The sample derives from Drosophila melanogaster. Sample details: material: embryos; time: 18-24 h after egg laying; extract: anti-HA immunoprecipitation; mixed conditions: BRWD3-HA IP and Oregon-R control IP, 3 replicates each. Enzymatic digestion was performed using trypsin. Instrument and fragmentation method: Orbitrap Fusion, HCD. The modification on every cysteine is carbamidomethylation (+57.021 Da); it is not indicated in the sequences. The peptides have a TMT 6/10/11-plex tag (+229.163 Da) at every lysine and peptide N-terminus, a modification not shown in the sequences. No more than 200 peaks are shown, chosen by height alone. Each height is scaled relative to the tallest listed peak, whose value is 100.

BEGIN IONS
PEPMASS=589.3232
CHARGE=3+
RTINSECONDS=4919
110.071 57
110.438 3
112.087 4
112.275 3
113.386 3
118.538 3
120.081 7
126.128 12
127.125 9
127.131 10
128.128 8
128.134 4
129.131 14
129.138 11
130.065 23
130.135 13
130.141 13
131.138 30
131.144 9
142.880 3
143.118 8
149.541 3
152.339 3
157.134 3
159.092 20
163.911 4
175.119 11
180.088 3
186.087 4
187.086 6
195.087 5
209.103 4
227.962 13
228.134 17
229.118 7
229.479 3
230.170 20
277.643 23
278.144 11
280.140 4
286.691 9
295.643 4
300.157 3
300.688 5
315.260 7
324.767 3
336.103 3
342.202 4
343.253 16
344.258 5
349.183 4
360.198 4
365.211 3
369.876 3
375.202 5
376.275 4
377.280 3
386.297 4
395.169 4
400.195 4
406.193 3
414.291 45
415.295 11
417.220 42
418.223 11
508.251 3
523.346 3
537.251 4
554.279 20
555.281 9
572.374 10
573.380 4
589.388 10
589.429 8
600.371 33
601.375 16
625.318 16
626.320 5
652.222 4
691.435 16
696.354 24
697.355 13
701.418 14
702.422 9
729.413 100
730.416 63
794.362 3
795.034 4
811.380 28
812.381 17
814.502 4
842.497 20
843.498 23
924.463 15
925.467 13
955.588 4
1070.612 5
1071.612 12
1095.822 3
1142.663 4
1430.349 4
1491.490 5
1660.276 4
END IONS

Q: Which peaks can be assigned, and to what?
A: 729.41 [b4] | 730.42 [b4 13C] | 110.07 [H immonium] | 414.29 [b2] | 417.22 [y4] | 600.37 [b3] | 131.14 [reporter ion] | 811.38 [y8] | 696.35 [y7] | 277.64 [y5 2+] | 554.28 [y5] | 230.17 [whole tag] | 842.50 [b5] | 159.09 [W immonium] | 812.38 [y8 13C] | 625.32 [y6] | 601.38 [b3 13C] | 343.25 [b1] | 924.46 [y9] | 129.13 [reporter ion] | 701.42 [a4] | 697.36 [y7 13C] | 925.47 [y9 13C] | 130.14 [reporter ion] | 130.14 [reporter ion] | 126.13 [reporter ion] | 175.12 [y1] | 129.14 [reporter ion] | 418.22 [y4 13C] | 278.14 [y5 2+ 13C] | 415.30 [b2 13C] | 572.37 [a3] | 127.13 [reporter ion] | 131.14 [reporter ion] | 127.13 [reporter ion] | 555.28 [y5 13C] | 702.42 [a4 13C] | 128.13 [reporter ion] | 315.26 [a1] | 229.12 [int LD] | 1070.61 [b7] | 195.09 [int HG] | 626.32 [y6 13C] | 344.26 [b1 13C] | 112.09 [R-NH3 immonium] | 209.10 [int AH] | 814.50 [a5] | 386.30 [a2] | 955.59 [b6] | 573.38 [a3 13C] | 186.09 [int GQ] | 537.25 [y5-NH3] | 395.17 [int DAAH] | 280.14 [int AAH] | 342.20 [int ILD] | 360.20 [y3] | 400.20 [y4-NH3] | 128.13 [reporter ion] | 406.19 [y8 2+] | 300.16 [int LDA]

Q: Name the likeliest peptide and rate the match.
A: LAWEILDAAHGQGR (secure, 99%)

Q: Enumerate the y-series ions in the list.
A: y1, y3, y4, y5, y6, y7, y8 and y9.